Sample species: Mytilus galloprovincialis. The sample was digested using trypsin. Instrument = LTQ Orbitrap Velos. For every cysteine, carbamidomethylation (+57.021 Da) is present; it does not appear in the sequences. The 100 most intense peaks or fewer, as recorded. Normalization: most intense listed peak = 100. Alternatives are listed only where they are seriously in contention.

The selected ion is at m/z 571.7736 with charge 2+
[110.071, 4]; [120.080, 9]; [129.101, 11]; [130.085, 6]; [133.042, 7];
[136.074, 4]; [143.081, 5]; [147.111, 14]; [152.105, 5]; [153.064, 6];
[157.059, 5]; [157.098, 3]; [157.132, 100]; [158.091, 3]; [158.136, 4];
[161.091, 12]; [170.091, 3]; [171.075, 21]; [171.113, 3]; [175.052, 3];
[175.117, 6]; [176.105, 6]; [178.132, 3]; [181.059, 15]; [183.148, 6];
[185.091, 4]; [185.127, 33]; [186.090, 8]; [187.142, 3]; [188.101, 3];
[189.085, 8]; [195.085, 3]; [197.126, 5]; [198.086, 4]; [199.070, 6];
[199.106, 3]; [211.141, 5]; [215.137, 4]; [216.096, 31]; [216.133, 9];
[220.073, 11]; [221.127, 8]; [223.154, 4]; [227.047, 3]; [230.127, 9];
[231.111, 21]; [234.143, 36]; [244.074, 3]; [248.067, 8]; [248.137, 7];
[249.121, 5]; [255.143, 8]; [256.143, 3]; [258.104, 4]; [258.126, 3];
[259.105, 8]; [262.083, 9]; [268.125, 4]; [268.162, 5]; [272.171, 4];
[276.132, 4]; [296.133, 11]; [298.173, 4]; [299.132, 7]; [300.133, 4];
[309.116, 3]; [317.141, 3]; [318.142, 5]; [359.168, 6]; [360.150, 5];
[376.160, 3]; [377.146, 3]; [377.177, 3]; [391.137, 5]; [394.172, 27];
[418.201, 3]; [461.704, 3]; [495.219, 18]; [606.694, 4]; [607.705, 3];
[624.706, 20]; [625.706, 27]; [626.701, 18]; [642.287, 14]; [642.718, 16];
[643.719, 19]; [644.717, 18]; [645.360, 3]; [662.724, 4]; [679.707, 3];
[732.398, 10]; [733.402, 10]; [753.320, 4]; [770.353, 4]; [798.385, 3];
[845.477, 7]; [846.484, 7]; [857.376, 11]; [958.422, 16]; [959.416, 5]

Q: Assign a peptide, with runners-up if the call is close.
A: ALTSQFTCSK
Confidence in the match: near certain, 99%

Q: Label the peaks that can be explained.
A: y1 (147.111); y2 (234.143); y3 (394.172); y4 (495.219); y5 (642.287); y7 (857.376); y8 (958.422); b2 (185.127); y1-H2O (129.101); y1-NH3 (130.085); y2-H2O (216.133); y3-H2O (376.160); y3-NH3 (377.146); y6-NH3 (753.320); b3-H2O (268.162); a2 (157.132); internal TSQ-H2O (299.132); internal TSQ (317.141); internal QFT-H2O (359.168); internal QFT (377.177); immonium F (120.080); immonium C(cam) (133.042); a2 iso1 (158.136)

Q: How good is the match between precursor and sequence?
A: The expected m/z is 571.7792, making the error -9.7 ppm.

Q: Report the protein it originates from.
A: Cysteine-rich secretory protein (MGAL_10B053682, A0A8B6HMR3), residues 119 to 128.

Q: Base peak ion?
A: You are looking at a2 at m/z 157.132, which corresponds to the first 2 residues (AL), charge 1+, minus CO.